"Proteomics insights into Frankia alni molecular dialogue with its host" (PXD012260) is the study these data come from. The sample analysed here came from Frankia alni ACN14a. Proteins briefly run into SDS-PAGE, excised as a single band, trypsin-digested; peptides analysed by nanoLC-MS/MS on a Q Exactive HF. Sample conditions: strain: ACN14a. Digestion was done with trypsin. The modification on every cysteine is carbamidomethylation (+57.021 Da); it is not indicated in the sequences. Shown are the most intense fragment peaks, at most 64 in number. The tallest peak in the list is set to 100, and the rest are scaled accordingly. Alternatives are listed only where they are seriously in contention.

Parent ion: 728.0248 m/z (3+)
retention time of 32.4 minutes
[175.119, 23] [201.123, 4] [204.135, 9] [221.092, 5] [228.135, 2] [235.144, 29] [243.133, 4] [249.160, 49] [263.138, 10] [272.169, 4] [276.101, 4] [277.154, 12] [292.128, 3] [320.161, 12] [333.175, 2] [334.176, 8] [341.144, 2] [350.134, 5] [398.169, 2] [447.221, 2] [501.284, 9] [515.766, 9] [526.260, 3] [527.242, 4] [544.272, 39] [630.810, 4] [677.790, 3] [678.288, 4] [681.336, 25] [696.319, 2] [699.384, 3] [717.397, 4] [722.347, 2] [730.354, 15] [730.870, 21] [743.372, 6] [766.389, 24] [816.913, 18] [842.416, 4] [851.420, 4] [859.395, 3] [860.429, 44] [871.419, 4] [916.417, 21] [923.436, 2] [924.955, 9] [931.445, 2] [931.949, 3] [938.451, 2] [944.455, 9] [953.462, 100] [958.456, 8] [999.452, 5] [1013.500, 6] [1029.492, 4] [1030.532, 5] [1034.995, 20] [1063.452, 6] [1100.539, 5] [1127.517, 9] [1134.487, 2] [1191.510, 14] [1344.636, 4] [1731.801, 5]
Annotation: y1 = 175.119, y6 = 717.397, y9 = 1030.532, y9(2+) = 515.766, y11(2+) = 630.810, y12(2+) = 681.336, y13(2+) = 730.870, y14(2+) = 766.389, y15(2+) = 816.913, y16(2+) = 860.429, y17(2+) = 924.955, y18(2+) = 953.462, y19(2+) = 1034.995, b2 = 277.154, b3 = 334.176, y5-NH3 = 544.272, y6-H2O = 699.384, y9-NH3 = 1013.500, y12-NH3 = 1344.636, y16-H2O(2+) = 851.420, y18-H2O(2+) = 944.455, b18-NH3(2+) = 938.451, a2 = 249.160, internal VT = 201.123, internal YG = 221.092, internal YGE = 350.134
Top candidate: LYGESTAVTTEPTDRTGLDR
Posterior probability: 99%
Modified residues: none | Formula: C91H148N26O36 | Precursor mass error: -1.1 ppm | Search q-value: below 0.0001 | Protein match: Esterase (FRAAL3585, Q0RJT2) | Protein's organism: Frankia alni | Order not shown by the fragments: T10-E11, P12-D14, R15-D19